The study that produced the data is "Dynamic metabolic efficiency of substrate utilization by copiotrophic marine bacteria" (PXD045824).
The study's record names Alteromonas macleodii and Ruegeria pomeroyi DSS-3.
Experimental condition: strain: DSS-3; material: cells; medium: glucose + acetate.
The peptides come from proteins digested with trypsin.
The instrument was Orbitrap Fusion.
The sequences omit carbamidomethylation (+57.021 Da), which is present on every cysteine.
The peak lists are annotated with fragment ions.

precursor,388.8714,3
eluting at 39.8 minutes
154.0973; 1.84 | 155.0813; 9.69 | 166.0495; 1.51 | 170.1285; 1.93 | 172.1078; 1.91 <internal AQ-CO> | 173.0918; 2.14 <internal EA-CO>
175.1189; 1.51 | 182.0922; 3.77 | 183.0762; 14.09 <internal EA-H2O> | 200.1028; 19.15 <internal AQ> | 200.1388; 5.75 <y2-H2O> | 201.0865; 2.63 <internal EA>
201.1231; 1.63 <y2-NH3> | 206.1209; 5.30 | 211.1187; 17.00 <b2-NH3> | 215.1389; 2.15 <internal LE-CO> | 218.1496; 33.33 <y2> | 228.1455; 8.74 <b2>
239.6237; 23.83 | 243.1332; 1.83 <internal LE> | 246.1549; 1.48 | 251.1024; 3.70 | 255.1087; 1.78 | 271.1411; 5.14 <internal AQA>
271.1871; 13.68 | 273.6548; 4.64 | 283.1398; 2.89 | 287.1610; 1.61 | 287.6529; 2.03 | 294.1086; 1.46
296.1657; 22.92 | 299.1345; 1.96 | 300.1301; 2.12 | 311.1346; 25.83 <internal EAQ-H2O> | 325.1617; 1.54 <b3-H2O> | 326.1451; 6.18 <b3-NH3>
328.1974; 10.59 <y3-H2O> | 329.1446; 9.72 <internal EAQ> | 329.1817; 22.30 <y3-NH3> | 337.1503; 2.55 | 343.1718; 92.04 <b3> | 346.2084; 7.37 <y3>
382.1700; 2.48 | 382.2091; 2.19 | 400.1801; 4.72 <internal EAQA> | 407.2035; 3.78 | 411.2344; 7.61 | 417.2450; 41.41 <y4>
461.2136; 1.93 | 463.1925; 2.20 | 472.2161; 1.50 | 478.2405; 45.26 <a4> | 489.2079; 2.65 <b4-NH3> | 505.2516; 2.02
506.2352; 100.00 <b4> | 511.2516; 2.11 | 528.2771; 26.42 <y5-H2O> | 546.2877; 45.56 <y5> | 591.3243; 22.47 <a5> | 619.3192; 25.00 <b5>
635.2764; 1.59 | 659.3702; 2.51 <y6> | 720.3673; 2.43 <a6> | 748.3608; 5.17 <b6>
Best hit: ARDYLEAQAK
Chance of being right: 0.99
Formula: C50H81N15O17; Error: -1.0 ppm; Bond coverage: 7 of 9; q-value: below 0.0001; Taxon: Ruegeria pomeroyi; Observed mass: 1163.592 Da; Residues the ladder does not order: A1-R2, A9-K10